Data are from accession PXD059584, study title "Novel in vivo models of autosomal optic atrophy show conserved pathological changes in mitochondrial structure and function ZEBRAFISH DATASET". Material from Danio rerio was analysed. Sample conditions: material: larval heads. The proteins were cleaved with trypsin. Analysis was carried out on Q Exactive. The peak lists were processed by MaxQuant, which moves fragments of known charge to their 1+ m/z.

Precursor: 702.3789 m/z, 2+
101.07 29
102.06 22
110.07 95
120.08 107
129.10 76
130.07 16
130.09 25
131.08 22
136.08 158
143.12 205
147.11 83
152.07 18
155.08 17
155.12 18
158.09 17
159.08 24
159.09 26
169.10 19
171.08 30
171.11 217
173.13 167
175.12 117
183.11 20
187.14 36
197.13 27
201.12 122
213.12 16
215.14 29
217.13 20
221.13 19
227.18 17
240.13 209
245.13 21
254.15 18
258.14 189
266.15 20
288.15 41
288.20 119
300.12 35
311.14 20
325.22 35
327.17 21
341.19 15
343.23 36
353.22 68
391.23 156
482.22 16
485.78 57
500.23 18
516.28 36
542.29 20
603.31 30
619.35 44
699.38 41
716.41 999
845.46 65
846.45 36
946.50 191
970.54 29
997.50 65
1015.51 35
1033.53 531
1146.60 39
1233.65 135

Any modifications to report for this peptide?
The answer is no.

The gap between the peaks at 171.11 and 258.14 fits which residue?
The two peaks differ by 87.03; this matches serine (S), residue mass 87.03.

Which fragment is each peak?
175.12: y1 +R, 288.20: y2 +L, 619.35: y5 +PAY, 716.41: y6 +P, 845.46: y7 +E, 946.50: y8 +T, 1033.53: y9 +S, 1233.65: y11 +SI, 171.11: b2 +AV, 258.14: b3 +S, 158.09: y1-NH3, 699.38: y6-NH3, 1015.51: y9-H2O, 240.13: b3-H2O, 353.22: b4-H2O, 143.12: a2, 169.10: internal PA, 173.13: internal SI-CO, 183.11: internal SI-H2O, 201.12: internal SI, 266.15: internal PPA, 288.15: internal SIS, 102.06: Imm-E, 136.08: Imm-Y

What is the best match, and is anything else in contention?
AVSISTEPPAYLR
Probability correct: 99%

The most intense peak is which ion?
The identity of the m/z 716.41 peak is y6: the last 6 residues (PPAYLR), charge 1+.

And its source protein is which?
SWI/SNF-related matrix-associated actin-dependent regulator of chromatin subfamily B member 1-A (smarcb1a, Q5U379), residues 97 to 109 (other genes whose proteins hold it: 1).

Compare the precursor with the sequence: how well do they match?
Since the calculated m/z is 702.3801, the error works out to -1.7 ppm.